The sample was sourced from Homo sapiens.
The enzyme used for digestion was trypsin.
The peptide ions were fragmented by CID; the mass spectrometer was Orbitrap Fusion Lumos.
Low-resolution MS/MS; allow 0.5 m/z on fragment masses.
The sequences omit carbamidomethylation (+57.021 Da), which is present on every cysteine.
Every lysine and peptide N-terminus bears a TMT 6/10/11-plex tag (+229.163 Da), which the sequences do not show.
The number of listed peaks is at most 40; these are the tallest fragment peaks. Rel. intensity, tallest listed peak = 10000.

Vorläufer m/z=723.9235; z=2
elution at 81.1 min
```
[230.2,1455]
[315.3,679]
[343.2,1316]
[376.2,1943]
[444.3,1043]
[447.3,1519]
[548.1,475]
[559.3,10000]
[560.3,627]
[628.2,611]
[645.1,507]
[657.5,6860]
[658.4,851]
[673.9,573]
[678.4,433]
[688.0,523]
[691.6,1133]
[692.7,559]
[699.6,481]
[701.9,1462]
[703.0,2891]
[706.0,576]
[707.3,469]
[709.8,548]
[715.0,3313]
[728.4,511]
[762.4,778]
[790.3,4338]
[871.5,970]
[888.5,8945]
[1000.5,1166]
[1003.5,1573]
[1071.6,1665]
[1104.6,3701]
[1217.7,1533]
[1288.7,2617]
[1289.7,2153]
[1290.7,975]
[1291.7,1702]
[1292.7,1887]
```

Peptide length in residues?
Residues: 9.

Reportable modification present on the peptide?
No, nothing to report.

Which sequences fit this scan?
LTDCAPLAK [0.99]

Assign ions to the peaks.
559.3 is b(3)+; 888.5 is y(6)+; 657.5 is y(4)+; 790.3 is b(5)+; 1104.6 is y(8)+; 715.0 is p-H2O++; 376.2 is y(1)+; 1071.6 is b(8)+; 1003.5 is y(7)+; 447.3 is y(2)+; 343.2 is b(1)+; 1000.5 is b(7)+; 444.3 is b(2)+; 871.5 is y(6)-NH3+; 658.4 is y(4)+ iso1; 762.4 is a(5)+; 315.3 is a(1)+; 560.3 is y(3)+; 728.4 is y(5)+